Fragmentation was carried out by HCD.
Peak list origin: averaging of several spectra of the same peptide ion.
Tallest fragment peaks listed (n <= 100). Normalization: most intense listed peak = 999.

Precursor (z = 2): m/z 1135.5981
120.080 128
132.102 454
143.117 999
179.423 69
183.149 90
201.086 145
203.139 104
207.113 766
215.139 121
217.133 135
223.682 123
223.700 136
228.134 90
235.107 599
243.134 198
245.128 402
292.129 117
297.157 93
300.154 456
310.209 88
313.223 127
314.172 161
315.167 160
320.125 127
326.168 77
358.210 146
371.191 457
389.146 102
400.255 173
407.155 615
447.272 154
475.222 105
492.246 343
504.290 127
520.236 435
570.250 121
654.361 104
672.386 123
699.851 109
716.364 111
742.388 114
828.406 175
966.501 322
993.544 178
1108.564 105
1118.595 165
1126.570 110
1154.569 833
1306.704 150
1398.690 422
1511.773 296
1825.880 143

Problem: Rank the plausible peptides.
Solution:
1. SFGDIPLVHGMPFISGIGIEAL, very high

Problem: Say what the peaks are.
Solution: 120.080 -> immonium F, 132.102 -> y1, 201.086 -> int EA, 203.139 -> y2, 207.113 -> a2, 215.139 -> int IE-CO, 217.133 -> int PF-CO, 228.134 -> int GIG, 235.107 -> b2, 243.134 -> int IE, 245.128 -> int PF, 292.129 -> b3, 300.154 -> int GIE, 310.209 -> int PLV, 314.172 -> y3-H2O, 315.167 -> int SGIG, 320.125 -> int FGD, 326.168 -> int DIP, 358.210 -> int PFI, 371.191 -> int GIEA, 389.146 -> b4-H2O, 407.155 -> b4, 447.272 -> int PLVH, 492.246 -> a5, 504.290 -> int PLVHG, 520.236 -> b5, 672.386 -> y7, 699.851 -> b13²⁺, 828.406 -> b16²⁺, 966.501 -> b9, 1126.570 -> precursor-H2O²⁺, 1154.569 -> b11, 1398.690 -> b13, 1511.773 -> b14